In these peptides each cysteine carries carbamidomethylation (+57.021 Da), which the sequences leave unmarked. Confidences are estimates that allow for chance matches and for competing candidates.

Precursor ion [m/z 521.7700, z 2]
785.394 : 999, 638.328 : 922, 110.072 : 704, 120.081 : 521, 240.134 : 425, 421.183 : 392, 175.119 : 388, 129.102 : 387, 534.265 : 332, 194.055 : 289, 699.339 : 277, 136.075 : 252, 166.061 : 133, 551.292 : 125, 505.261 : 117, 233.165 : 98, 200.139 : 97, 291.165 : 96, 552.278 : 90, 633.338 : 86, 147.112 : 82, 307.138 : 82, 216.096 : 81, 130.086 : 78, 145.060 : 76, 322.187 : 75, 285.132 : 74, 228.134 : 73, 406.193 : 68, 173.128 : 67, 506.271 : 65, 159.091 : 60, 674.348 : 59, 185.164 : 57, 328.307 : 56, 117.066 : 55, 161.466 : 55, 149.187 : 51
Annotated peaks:
m/z 175.119: y1 +R
m/z 322.187: y2 +F
m/z 551.292: y4 +QT
m/z 638.328: y5 +S
m/z 785.394: y6 +F
m/z 145.060: b2 +GS
m/z 534.265: y4-NH3
m/z 240.134: b3-H2O
m/z 117.066: a2
m/z 216.096: int(SQ)
m/z 120.081: imm F
Interpretation: GSIFSQTFR
Confidence: 99%
Other possibilities: none
Modifications: none
Formula: C47H71N13O14
Calculated mass: 1041.5243 Da
Precursor mass error: +1.1 ppm
Matched intensity: 50%
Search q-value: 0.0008
Precursor neutral mass: 1041.525 Da

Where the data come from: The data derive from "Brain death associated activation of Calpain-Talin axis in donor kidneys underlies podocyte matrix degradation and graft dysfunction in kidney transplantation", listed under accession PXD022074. The sample was taken from Homo sapiens. The protein sample was treated with trypsin for digestion. Spectra from Q Exactive HF.